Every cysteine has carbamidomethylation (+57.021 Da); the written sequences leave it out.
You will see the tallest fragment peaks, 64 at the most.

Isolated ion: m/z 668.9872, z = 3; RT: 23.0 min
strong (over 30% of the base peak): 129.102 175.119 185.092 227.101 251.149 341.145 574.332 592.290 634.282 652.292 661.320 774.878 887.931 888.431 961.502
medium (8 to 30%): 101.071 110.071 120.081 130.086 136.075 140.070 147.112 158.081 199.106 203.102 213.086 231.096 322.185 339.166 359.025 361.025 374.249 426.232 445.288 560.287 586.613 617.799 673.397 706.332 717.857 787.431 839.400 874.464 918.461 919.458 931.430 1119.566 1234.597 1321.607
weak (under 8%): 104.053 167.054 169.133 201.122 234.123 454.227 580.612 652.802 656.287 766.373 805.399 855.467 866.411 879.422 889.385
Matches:
- ETPENLSN[+0.9840]GTSSNVEAAKR (prob. 99%)
Modifications: deamidation on N8
Chemical formula: C80H133N25O35
Source protein: PH and SEC7 domain-containing protein 3 (PSD3, Q9NYI0)
Measured neutral mass: 2003.940 Da
Peaks accounted for: y1 (175.119), a2 (203.102), b2-H2O (213.086), b2 (231.096), internal PEN (341.145), y3 (374.249), y4 (445.288), internal PENL (454.227), y11++ (560.287), y5 (574.332), y17+++ (592.290), y12++ (617.799), y13-NH3++ (652.802), internal PENLSN[+0.9840] (656.287), y13++ (661.320), y6 (673.397), y14++ (717.857), y15-NH3++ (766.373), y15++ (774.878), y7 (787.431), y16++ (839.400), y8 (874.464), y17-NH3++ (879.422), y17++ (887.931), y17++ iso1 (888.431), y9 (961.502), y11 (1119.566), y12 (1234.597), y13 (1321.607)

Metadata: The specimen is from Homo sapiens. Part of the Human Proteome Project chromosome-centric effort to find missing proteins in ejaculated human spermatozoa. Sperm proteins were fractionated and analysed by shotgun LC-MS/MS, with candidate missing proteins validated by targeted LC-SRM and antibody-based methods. Sample conditions: material: ejaculated spermatozoa. Enzyme used for proteolysis: trypsin. Fragmentation: HCD.